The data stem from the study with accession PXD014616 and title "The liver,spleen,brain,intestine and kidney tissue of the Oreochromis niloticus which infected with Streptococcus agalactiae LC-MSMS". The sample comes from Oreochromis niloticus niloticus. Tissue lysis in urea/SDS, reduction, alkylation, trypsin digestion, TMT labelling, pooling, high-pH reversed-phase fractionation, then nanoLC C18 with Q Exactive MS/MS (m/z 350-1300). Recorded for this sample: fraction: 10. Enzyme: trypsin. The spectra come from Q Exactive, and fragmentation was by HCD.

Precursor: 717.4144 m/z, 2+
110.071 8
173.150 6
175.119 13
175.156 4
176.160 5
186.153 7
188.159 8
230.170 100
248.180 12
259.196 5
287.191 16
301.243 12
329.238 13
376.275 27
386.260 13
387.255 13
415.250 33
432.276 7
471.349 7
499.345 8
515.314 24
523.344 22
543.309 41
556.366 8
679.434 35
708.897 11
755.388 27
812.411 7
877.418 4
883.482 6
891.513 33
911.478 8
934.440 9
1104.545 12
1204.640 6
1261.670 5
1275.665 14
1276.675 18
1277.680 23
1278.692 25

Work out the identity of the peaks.
376.28 y1+, 523.34 y2+, 679.43 y4+, 891.51 y6+, 287.19 b1+, 415.25 b2+, 543.31 b3+, 755.39 b5+, 812.41 b6+, 911.48 b7+, 259.20 a1+, 387.26 a2+, 515.31 a3+, 883.48 a7+, 708.90 precursor-NH3++, 230.17 intact tag

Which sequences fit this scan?
(+229.16)-GQQPDGVFK(+229.16)
Confidence: 0.99

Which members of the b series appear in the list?
b1, b2, b3, b5, b6 and b7.

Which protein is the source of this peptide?
Complement factor 3 (C3-H6, G3XEY4), residues 209 to 217; the same sequence is also encoded elsewhere (other genes: 7).